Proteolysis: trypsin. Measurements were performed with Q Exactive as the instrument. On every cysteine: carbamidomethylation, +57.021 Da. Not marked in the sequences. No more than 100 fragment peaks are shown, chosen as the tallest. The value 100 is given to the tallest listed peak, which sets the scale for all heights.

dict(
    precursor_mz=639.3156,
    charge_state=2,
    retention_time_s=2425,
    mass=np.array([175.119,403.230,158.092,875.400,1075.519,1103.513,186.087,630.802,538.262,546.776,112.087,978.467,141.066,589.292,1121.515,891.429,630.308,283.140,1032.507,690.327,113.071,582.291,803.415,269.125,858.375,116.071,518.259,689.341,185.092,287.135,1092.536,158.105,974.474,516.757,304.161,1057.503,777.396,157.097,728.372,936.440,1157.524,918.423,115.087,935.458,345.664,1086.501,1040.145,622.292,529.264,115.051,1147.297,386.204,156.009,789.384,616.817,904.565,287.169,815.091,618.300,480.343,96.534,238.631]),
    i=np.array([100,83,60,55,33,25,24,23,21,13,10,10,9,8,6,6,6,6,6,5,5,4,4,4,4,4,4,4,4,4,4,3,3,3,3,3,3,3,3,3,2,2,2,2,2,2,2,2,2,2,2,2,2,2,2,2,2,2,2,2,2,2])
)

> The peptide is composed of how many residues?
It has 11 residues.

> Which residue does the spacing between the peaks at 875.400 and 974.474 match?
The gap equals 99.074 and corresponds to valine (V), which has a residue mass of 99.068.

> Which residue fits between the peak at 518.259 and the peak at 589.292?
Spacing 71.033 -> alanine (A), residue mass 71.037.

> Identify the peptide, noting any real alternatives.
NAPSYRADVER
Posterior probability: 99%

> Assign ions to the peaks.
- 112.087: R-17 immonium
- 157.097: int. PS-28
- 158.092: a2
- 175.119: y1
- 185.092: int. PS
- 186.087: b2
- 283.140: b3
- 287.135: y2-17
- 304.161: y2
- 386.204: y3-17
- 403.230: y3
- 518.259: y4
- 538.262: y9-17^2+
- 546.776: y9^2+
- 582.291: y10^2+
- 589.292: y5
- 630.308: precursor-18^2+
- 630.802: precursor-17^2+
- 689.341: b6
- 728.372: y6-17
- 858.375: b8-17
- 875.400: b8
- 891.429: y7-17
- 974.474: b9
- 978.467: y8-17
- 1075.519: y9-17
- 1092.536: y9
- 1103.513: b10

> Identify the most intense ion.
m/z 175.119 is identified as y1, representing the last residue (R), charge 1+.